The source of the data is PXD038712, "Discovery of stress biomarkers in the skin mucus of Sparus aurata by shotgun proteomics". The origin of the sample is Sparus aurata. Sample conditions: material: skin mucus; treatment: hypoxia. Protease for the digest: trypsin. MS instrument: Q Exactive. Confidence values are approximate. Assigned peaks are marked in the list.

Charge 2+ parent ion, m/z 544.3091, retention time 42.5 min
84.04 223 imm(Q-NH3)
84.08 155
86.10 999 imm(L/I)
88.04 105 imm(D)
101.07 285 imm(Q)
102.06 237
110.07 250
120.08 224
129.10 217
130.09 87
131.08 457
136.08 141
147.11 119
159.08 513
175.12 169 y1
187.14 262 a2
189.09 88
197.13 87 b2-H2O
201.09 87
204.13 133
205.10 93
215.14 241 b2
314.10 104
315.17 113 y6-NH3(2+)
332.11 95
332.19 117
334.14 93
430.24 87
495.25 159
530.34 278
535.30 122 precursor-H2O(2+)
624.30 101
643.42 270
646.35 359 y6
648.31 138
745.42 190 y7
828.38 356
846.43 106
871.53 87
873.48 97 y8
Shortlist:
* ITQVSVDAVR	90%
Molecular formula: C46H82N14O16 | Calculated mass: 1086.6033 Da | Bond coverage: 4 of 9 | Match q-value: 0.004 | Protein: Exocyst complex component 2 (EXOC2, A0A671VY31) | Protein positions: 742-751 | Protein's organism: Sparus aurata | Measured neutral mass: 1086.604 Da | Order not shown by the fragments: I1-T2, S5-V9
Further peaks fit a co-eluting peptide: SAVGFEYQGK [z=2] - y1 147.11, b2 159.08, y2 204.13, y3 332.19, y4 495.25, y5 624.30, y7 828.38